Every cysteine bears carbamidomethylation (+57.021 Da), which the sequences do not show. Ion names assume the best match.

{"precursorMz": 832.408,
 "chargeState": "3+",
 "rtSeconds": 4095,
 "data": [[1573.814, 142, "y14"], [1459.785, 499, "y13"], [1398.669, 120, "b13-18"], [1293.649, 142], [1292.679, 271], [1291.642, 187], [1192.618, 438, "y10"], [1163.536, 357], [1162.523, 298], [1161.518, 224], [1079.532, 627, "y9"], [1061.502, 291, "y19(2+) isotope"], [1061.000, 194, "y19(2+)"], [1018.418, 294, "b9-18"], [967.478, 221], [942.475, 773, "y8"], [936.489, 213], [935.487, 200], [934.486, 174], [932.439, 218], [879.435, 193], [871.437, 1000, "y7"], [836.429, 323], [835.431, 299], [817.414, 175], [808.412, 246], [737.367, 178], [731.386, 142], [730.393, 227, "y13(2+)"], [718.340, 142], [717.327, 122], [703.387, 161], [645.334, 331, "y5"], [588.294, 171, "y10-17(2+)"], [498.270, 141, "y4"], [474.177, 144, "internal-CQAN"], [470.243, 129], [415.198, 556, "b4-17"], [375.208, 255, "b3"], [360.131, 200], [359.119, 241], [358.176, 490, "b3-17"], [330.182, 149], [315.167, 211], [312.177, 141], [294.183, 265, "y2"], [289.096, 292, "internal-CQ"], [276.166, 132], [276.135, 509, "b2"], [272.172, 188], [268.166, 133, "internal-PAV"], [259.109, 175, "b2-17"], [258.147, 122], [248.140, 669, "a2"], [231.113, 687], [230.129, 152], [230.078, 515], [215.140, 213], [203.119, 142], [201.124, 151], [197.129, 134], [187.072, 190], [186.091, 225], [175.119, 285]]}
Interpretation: QFVGMCQANPAVLHAPEFGFFK (0.99)
PTMs: only the fixed ones; Calculated mass: 2494.1926 Da; Matched intensity: 50%; Observed mass: 2494.202 Da; Order taken from the database: Q1-F2, G4-A8, P10-V12, P16-E17, G19-F20, F21-K22

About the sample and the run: Protease: trypsin. Precursor fragmentation: HCD.